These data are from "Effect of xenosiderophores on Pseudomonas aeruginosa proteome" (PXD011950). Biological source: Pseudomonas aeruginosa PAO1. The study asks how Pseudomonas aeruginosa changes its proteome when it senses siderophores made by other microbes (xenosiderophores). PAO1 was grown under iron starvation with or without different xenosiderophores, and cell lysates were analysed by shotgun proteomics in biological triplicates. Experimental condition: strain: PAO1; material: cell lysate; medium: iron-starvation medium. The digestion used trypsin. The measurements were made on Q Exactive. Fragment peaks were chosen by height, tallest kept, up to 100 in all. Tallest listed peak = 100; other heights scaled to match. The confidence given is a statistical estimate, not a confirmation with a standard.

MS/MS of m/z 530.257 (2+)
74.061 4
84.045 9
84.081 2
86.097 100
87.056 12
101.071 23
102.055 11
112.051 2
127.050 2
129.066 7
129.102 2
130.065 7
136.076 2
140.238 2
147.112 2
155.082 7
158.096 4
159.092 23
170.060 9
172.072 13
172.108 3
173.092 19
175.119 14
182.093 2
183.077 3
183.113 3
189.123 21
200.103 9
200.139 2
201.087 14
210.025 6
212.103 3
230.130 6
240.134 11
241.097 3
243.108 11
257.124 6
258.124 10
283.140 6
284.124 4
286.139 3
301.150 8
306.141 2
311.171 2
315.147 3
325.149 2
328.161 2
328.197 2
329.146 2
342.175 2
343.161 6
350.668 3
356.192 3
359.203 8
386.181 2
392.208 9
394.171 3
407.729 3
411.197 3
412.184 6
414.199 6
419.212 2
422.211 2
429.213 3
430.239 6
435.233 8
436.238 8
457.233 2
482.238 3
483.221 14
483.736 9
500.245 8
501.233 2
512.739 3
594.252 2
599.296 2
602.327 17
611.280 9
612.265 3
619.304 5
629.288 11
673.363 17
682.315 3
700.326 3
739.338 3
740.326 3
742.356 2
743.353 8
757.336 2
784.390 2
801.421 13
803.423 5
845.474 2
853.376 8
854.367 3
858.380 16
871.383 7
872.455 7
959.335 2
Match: QATQAEAGNLG - very strong
Mods: none
Calculated mass: 1058.4993 Da
Cleavages seen: 7 of 10
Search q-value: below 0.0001
Observed mass: 1058.499 Da
Order taken from the database: Q1-A2, G8-N9, L10-G11
Fragment matches: {"immonium L/I": 86.097, "a1": 101.071, "y2": 189.123, "internal AT": 173.092, "b5-17": 483.221, "internal AE": 201.087, "internal GN": 172.072, "immonium N": 87.056, "b6": 629.288, "internal AGN": 243.108, "immonium E": 102.055, "b2": 200.103, "b6-18": 611.280, "immonium E-18": 84.045, "b5": 500.245, "b9-18": 853.376, "b3": 301.150, "internal AT-18": 155.082, "internal AG": 129.066, "b9": 871.383, "b4-17": 412.184, "y4-17": 343.161, "y5-17": 414.199, "b3-18": 283.140, "b3-17": 284.124, "immonium T": 74.061, "b8-18": 739.338, "y3-17": 286.139, "b9-17": 854.367, "b4-18": 411.197, "b6-17": 612.265, "b2-17": 183.077, "a2": 172.108, "b5-18": 482.238, "internal AGNL": 356.192, "b7": 700.326, "b8-17": 740.326, "b4": 429.213, "b7-18": 682.315, "b2-18": 182.093, "internal QAE": 329.146, "y4-18": 342.175}